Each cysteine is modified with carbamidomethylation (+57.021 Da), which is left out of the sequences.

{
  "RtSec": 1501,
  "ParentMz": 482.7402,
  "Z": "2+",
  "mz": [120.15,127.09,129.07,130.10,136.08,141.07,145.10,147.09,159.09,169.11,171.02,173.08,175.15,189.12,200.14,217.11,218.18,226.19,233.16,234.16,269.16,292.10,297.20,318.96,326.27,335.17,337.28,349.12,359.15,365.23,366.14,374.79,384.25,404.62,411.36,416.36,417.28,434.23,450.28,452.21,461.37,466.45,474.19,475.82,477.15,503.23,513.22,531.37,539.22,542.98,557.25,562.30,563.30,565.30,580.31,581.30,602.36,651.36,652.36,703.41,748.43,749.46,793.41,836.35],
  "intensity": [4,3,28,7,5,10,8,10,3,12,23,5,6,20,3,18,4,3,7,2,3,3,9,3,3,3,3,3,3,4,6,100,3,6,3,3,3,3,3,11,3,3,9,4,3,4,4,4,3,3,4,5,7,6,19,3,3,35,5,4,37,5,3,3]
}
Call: TDPAQSFAK
P(correct): 0.99
Calculated monoisotopic mass: 963.4662 Da | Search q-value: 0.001 | Measured neutral mass: 963.466 Da
Marked peaks:
- 120.15: immonium F
- 129.07: y1-H2O
- 147.09: y1
- 189.12: a2
- 217.11: b2
- 365.23: y3
- 374.79: y7^2
- 434.23: y4-H2O
- 452.21: y4
- 513.22: b5
- 562.30: y5-H2O
- 563.30: y5-NH3
- 580.31: y5
- 581.30: y5 isotope
- 651.36: y6
- 652.36: y6 isotope
- 748.43: y7
- 749.46: y7 isotope

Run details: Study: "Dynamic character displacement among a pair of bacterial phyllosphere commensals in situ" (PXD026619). Organisms in this study: Rhizobium sp. Leaf68 and Sphingomonas sp. Leaf257. The peptides result from digestion with trypsin. Spectra from Orbitrap Fusion, fragmentation method HCD. Expect fragment mass errors of up to 0.5 m/z.